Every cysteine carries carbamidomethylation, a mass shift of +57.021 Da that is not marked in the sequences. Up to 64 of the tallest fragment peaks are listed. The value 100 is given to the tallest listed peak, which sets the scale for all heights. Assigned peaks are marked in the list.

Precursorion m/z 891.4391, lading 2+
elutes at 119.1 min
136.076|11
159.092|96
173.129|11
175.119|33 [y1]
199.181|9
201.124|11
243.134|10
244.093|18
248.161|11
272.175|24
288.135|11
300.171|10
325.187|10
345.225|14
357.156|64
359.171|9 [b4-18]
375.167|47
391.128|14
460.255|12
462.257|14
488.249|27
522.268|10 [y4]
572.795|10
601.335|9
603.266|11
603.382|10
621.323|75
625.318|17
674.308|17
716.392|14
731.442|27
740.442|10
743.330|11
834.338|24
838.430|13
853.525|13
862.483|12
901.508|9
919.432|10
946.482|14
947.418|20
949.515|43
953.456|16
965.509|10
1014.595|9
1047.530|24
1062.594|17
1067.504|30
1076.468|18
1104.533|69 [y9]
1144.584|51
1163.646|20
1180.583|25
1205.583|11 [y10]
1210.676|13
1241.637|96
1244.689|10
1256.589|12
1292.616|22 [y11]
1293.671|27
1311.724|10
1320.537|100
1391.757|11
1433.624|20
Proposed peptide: AAFSLSTPEQIDEAFR (90%)
Mods: none; Molecular formula: C79H120N20O27; Theoretical neutral mass: 1780.8632 Da; Matched intensity: 11%; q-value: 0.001; Source protein: Kynurenine/alpha-aminoadipate aminotransferase, mitochondrial (aadat, A0A8C4F2Q4); Protein's organism: Dicentrarchus labrax; Measured neutral mass: 1780.864 Da; Order taken from the database: A1-L5, P8-D12, E13-F15

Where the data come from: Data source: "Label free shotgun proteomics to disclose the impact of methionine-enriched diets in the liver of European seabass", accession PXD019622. Sample source (organism): Dicentrarchus labrax. Conditions of this sample: material: liver; time: 85 days of feeding. Peptides were produced with trypsin as the protease. Analysis was carried out on Q Exactive.